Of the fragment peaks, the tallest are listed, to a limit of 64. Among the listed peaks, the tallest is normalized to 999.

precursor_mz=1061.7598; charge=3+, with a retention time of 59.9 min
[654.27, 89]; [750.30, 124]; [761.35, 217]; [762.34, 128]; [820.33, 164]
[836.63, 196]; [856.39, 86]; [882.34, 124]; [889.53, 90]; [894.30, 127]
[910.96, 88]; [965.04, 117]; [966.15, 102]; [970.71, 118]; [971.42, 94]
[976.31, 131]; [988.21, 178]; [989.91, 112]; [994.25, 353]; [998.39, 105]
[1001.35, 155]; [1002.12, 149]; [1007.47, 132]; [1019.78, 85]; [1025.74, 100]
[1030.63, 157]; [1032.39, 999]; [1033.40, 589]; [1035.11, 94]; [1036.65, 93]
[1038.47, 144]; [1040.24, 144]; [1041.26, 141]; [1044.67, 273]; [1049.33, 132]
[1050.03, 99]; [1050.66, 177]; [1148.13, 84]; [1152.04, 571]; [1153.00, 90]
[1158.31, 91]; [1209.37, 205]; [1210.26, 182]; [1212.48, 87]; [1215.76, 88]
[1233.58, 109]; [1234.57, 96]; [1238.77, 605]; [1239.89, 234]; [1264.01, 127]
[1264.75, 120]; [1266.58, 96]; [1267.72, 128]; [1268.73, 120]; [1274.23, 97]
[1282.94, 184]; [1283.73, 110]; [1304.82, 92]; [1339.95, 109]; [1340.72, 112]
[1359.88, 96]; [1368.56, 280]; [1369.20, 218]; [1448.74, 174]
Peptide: C[Carbamidomethyl]GAC[Carbamidomethyl]GNFDGDQTNDWHDSQEKPAMEKW (firm)
Modified residues: carbamidomethylation on C1 and carbamidomethylation on C4
Molecular formula: C132H187N39O48S3
Precursor error: +0.7 ppm
Explained intensity: 11%
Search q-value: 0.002
Observed mass: 3182.258 Da
Order not shown by the fragments: C1-D8, G9-D14, W15-D17, S18-E20, P22-W27
Identified fragments: 761.35 = y6, 836.63 = y13^2, 1001.35 = y16^2 or y8-NH3, 762.34 = y6 M+1, 882.34 = b8, 1233.58 = y10, 1234.57 = y10 M+1, 889.53 = y7, 1148.13 = b20^2

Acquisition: organism=Homo sapiens. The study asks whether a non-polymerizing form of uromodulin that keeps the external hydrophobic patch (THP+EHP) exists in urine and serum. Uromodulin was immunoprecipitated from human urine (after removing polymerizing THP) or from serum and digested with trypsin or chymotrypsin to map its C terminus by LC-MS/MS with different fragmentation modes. Experimental condition: method: Orbitrap Fusion Lumos, chymotrypsin digest, CID. The digesting enzyme was chymotrypsin. MS2 fragmentation method: CID. MS2 resolution: low (0.5 m/z tolerance).